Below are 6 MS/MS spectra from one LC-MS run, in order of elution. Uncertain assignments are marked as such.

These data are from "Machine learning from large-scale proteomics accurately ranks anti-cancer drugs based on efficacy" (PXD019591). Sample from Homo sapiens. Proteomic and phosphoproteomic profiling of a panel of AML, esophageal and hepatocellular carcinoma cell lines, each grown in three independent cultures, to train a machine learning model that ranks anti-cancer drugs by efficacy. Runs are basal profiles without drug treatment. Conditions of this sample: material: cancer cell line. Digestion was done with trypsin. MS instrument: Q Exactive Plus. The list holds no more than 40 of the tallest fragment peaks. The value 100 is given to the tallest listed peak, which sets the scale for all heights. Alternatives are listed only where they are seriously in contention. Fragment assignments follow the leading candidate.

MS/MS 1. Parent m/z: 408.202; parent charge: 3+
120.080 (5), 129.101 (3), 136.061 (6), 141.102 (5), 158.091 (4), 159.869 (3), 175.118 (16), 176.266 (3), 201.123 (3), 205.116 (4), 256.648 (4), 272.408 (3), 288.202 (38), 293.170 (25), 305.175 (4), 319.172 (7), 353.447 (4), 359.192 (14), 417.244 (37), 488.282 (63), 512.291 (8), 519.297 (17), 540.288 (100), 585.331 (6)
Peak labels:
  175.118 y1+ +R
  288.202 y2+ +L
  417.244 y3+ +E
  488.282 y4+ +A
  585.331 y5+ +P
  293.170 y5++
  158.091 y1-NH3+
  519.297 y10-H3PO4++
  540.288 b6-H3PO4+
  319.172 b7-H3PO4++
Interpretation: SGRLS(ph)GPAELR
Match confidence: fairly high, 90%
Competing matches: S(ph)GRLSGPAELR, very low, 5%
Positional isomers that this scan does not fully resolve.
Modifications: phosphorylation on S5 | Matched intensity: 82% | Backbone bonds with an ion: 5 of 10 | Source protein: Melanoma inhibitory activity protein 2 (MIA2, Q96PC5)

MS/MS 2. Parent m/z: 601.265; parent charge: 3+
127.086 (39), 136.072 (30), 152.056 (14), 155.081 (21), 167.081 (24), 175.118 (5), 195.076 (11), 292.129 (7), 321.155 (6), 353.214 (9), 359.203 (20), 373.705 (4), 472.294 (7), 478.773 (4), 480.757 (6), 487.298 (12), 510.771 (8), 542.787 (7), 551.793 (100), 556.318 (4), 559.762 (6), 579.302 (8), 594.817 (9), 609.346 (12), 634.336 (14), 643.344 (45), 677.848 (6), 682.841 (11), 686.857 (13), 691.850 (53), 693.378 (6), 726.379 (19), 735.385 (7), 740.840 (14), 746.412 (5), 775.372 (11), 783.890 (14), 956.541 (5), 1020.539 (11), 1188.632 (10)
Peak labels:
  175.118 y1+ +R
  359.203 y3+ +SP
  472.294 y4+ +L
  321.155 b5++
Interpretation: FDQLHREY(ph)C(cam)LSPR selected as M+1
Match confidence: very low, 35%
Competing matches: -

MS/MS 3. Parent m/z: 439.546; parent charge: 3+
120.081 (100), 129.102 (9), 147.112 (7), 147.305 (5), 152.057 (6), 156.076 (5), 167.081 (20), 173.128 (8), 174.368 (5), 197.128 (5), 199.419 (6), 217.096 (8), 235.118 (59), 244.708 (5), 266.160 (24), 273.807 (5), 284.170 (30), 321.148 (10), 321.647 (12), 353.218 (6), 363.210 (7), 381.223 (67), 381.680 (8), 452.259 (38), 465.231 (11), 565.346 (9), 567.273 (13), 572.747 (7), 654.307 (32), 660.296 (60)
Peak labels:
  147.112 y1+ +K
  284.170 y2+ +H
  381.223 y3+ +P
  452.259 y4+ +A
  565.346 y5+ +L
  129.102 y1-H2O+
  266.160 y2-H2O+
  363.210 y3-H2O+
  167.081 b2-H3PO4+
  567.273 b6-H3PO4+
  654.307 b7-H3PO4+
Interpretation: S(ph)PTLGESLAPHK
Match confidence: high, 98%
Competing matches: -
Modifications: phosphorylation on S1 | Matched intensity: 44% | Backbone bonds with an ion: 5 of 11 | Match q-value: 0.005 | Source protein: Pleckstrin homology-like domain family B member 1 (PHLDB1, Q86UU1)

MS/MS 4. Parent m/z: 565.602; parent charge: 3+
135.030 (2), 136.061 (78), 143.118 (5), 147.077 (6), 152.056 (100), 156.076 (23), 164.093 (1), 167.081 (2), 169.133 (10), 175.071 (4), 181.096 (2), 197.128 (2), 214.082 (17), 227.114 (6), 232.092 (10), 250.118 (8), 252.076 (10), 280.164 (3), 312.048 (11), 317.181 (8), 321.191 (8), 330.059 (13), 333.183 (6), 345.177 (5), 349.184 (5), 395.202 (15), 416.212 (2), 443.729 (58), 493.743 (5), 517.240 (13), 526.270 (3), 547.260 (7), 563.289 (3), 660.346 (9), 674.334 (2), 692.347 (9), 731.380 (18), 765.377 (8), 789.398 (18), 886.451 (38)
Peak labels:
  156.076 y1+ +H
  227.114 y2+ +A
  692.347 y7+
  789.398 y8+ +P
  395.202 y8++
  886.451 y9+ +P
  443.729 y9++
  175.071 b2+ +SS
  232.092 b3+ +G
  345.177 b4+ +L
  674.334 y7-H2O+
  214.082 b3-H2O+
  147.077 a2+
  317.181 a4+
  547.260 internal PPSAGH
  563.289 internal PSAGHL
Interpretation: SSGLST(ph)PVPPSAGHLAH
Match confidence: medium, 70%
Competing matches: SSGLS(ph)TPVPPSAGHLAH, very low, 25%
Positional isomers that this scan does not fully resolve.
Source protein: KN motif and ankyrin repeat domain-containing protein 2 (KANK2, Q63ZY3)

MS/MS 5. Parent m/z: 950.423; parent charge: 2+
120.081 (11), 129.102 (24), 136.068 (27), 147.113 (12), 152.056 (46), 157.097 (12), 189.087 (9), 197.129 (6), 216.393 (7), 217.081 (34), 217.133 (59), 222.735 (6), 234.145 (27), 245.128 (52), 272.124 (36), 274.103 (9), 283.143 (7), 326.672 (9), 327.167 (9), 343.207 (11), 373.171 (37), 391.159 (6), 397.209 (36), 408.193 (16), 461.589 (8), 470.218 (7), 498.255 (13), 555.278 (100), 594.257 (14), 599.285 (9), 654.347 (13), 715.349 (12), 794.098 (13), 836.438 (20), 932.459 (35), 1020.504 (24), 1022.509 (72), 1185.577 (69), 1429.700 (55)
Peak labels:
  147.113 y1+ +K
  234.145 y2+ +S
  397.209 y3+ +Y
  498.255 y4+ +T
  555.278 y5+ +G
  654.347 y6+ +V
  157.097 b2+ +VG
  272.124 b3+ +D
  373.171 b4+ +T
  1022.509 y10-H3PO4+
  1185.577 y11-H3PO4+
  1429.700 y13-H3PO4+
  715.349 y13-H3PO4++
  599.285 b6-H2O+
  129.102 a2+
  189.087 internal DT-CO
  217.081 internal DT
  217.133 internal PF-CO
  245.128 internal PF
  274.103 internal GDT
  408.193 internal PFY
  594.257 internal PFYAD
  120.081 imm. F
Interpretation: VGDTPFYADS(ph)LVGTYSK
Match confidence: high, 99%
Competing matches: -
Modifications: phosphorylation on S10 | Matched intensity: 75% | Backbone bonds with an ion: 9 of 16

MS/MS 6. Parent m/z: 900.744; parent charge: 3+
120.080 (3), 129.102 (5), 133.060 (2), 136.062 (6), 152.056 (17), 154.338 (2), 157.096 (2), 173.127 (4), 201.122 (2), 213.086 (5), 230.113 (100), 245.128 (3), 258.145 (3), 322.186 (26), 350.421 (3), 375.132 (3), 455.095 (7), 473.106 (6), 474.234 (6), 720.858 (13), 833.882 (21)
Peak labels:
  133.060 y1+ +N
  230.113 y2+ +P
  474.234 y4+ +PF
  720.858 y14++
  201.122 b2+ +SL
  258.145 b3+ +G
  213.086 y2-NH3+
  173.127 a2+
  245.128 internal PF
  120.080 imm. F
Interpretation: SLGSVS(ph)PSSSGFSSPHSGSTISIPFPN
Match confidence: very low, 25%
Competing matches: SLGS(ph)VSPSSSGFSSPHSGSTISIPFPN, very low, 5%; SLGSVSPSSSGFSS(ph)PHSGSTISIPFPN, very low, 5%
Positional isomers that this scan does not fully resolve.